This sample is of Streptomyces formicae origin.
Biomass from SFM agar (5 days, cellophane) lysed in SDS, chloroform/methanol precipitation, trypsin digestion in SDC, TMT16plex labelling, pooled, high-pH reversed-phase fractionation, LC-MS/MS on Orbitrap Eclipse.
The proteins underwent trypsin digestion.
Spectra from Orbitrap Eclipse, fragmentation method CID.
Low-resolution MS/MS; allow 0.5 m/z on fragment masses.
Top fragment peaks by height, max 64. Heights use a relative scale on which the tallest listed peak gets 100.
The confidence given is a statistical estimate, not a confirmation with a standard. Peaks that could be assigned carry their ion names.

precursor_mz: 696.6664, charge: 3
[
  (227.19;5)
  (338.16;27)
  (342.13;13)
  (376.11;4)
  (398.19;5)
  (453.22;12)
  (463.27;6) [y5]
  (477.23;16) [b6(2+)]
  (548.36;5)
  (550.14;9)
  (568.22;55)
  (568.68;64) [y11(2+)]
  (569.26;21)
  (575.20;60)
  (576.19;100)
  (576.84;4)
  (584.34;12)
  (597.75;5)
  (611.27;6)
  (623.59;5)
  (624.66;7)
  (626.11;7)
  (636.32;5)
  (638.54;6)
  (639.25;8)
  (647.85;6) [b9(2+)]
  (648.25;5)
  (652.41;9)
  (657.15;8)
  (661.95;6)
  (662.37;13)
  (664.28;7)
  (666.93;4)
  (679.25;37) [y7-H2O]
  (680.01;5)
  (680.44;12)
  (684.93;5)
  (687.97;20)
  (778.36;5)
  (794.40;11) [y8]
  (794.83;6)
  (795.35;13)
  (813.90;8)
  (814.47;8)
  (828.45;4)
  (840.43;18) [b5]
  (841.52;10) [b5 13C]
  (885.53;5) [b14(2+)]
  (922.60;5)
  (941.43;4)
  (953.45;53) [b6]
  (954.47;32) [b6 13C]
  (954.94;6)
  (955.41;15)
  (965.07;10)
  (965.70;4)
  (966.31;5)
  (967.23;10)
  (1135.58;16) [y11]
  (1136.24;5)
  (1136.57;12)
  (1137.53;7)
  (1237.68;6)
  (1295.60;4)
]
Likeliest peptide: [+304.2071]-AAYDDLPEDPYASGSGR (0.90)
Modified residues: a TMTpro tag on the N-terminus
Formula: C84[13C]7H135N21[15N]2O33
Theoretical neutral mass: 2086.9768 Da
Precursor mass error: +0.3 ppm
Explained intensity: 31%
Bond coverage: 5 of 16
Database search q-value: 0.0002
Protein: 2OG-Fe dioxygenase family protein (KY5_4561, A0A291QD02)
Observed mass: 2086.977 Da
Residues whose order the peaks leave open: A1-D5, P7-D9, P10-A12, S13-G14, S15-R17